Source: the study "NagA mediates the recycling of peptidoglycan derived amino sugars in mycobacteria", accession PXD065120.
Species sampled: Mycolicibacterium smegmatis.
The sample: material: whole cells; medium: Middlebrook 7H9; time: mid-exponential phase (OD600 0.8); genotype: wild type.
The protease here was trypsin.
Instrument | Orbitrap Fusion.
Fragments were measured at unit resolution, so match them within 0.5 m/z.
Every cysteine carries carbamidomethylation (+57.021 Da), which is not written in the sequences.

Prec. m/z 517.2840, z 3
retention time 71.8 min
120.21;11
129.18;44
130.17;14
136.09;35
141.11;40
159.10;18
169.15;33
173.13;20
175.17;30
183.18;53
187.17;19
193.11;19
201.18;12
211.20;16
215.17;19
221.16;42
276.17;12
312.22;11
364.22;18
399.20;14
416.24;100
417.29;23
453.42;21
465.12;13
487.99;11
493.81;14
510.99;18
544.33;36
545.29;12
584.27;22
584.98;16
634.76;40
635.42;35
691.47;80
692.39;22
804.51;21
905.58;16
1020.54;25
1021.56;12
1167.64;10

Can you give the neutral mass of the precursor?
The value is 1548.830 Da, the product of (m/z − 1.00728) and 3.

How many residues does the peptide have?
It has 14 residues.

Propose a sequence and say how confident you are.
APITFDTLFKPGSR
Chance of being right: 99%

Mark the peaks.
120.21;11 immonium F
129.18;44 n/a
130.17;14 n/a
136.09;35 n/a
141.11;40 a2
159.10;18 n/a
169.15;33 b2
173.13;20 n/a
175.17;30 y1
183.18;53 n/a
187.17;19 n/a
193.11;19 n/a
201.18;12 n/a
211.20;16 n/a
215.17;19 n/a
221.16;42 n/a
276.17;12 n/a
312.22;11 n/a
364.22;18 n/a
399.20;14 y4-NH3
416.24;100 y4
417.29;23 y4 iso1
453.42;21 y8^2
465.12;13 n/a
487.99;11 n/a
493.81;14 y13^3
510.99;18 y9^2
544.33;36 y5
545.29;12 y5 iso1
584.27;22 y10^2
584.98;16 n/a
634.76;40 y11^2
635.42;35 n/a
691.47;80 y6 or y12^2
692.39;22 n/a
804.51;21 y7
905.58;16 y8
1020.54;25 y9
1021.56;12 y9 iso1
1167.64;10 y10

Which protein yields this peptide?
Immunogenic protein MPB64/MPT64 (MSMEG_1051, A0QRB0), residues 145 to 158.